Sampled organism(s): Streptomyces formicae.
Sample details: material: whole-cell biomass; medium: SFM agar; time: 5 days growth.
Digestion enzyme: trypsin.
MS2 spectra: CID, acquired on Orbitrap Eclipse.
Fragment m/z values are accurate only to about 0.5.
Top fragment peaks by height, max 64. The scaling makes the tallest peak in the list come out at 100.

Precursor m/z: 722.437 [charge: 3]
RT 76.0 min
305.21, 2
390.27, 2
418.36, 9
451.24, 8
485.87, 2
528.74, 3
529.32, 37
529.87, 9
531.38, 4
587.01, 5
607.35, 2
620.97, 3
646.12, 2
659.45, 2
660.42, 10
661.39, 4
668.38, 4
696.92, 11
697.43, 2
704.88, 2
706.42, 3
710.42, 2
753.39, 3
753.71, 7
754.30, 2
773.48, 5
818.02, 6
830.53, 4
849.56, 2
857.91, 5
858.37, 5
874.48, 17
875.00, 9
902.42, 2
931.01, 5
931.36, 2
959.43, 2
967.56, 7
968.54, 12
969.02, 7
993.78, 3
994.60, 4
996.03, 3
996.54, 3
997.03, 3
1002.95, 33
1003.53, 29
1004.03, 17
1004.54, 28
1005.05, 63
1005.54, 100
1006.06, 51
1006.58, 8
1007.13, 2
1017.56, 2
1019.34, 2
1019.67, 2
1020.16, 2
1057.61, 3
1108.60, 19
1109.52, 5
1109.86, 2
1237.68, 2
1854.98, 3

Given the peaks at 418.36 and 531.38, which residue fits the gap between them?
The gap equals 113.02 and corresponds to leucine or isoleucine (L/I), which has a residue mass of 113.08.

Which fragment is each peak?
y4 2+ 529.32
b7 1108.60
y10 2+ 874.48
y7 2+ 696.92
b3 660.42
b1 418.36
y1 451.24
y8 2+ 753.71
y9 2+ 818.02
b4 773.48
y5 2+ 587.01
b10 2+ 857.91
b7 isotope 1109.52
b5 830.53
b3 isotope 661.39
b2 531.38
y6 2+ 668.38
y4 1057.61
a1 390.27
y6-H2O 2+ 659.45

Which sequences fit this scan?
(tmtpro)-ILEIGYDSSK(tmtpro)K(tmtpro)
Reliability: 0.99

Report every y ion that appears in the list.
y1, y4, y5, y6, y7, y8, y9 and y10.